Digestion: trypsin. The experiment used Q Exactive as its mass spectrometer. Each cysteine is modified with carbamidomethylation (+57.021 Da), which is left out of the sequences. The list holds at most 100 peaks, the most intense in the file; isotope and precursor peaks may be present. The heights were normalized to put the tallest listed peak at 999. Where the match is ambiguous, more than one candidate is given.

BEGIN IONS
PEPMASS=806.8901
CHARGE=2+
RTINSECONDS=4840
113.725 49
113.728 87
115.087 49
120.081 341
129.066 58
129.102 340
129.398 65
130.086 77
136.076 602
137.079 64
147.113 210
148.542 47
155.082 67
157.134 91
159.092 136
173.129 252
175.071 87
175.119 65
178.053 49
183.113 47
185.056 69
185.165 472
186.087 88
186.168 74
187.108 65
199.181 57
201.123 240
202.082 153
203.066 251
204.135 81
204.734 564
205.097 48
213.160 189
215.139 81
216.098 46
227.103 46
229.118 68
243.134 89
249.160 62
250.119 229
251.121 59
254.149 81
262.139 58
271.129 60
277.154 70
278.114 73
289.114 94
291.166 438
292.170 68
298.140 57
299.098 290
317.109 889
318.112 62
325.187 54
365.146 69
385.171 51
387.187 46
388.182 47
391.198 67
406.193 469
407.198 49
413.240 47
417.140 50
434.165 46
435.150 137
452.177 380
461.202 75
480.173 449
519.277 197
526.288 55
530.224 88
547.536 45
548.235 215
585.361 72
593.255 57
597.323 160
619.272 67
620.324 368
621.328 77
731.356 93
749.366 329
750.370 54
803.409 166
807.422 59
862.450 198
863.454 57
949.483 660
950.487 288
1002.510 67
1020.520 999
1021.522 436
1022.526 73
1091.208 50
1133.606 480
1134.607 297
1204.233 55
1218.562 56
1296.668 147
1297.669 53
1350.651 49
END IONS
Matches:
* DSNYLASLETLDSGK (prob. 0.99)
Elemental formula: C68H109N17O28
Calculated monoisotopic mass: 1611.7628 Da
Mass error: +1.8 ppm
Bond coverage: 13 of 14
Observed mass: 1611.766 Da
Peak identities: 1020.520 y10, 317.109 b3, 949.483 y9, 136.076 Y immonium, 1133.606 y11, 406.193 y4, 480.173 b4, 291.166 y3, 1021.522 y10 13C, 452.177 a4, 620.324 y6, 129.102 y1-H2O, 749.366 y7, 1134.607 y11 13C, 299.098 b3-H2O, 950.487 y9 13C, 173.129 int(SL-CO), 203.066 b2, 201.123 int(SL), 250.119 int(NY-CO), 147.113 y1, 862.450 y8, 519.277 y5, 202.082 int(SN), 1296.668 y12, 289.114 a3, 731.356 y7-H2O, 243.134 int(LE), 175.071 a2, 215.139 int(TL), 204.135 y2, 621.328 y6 13C, 130.086 y1-NH3, 278.114 int(NY), 1022.526 y10 13C2, 277.154 int(YL), 185.056 b2-H2O, 365.146 int(SNY), 292.170 y3 13C, 229.118 int(LD), 391.198 int(NYL), 1002.510 y10-H2O, 187.108 y2-NH3, 137.079 Y immonium 13C, 318.112 b3 13C, 249.160 int(YL-CO), 251.121 int(NY-CO) 13C, 863.454 y8 13C, 593.255 b5, 750.370 y7 13C, 1297.669 y12 13C, 407.198 y4 13C, 183.113 int(SL-H2O), 388.182 y4-H2O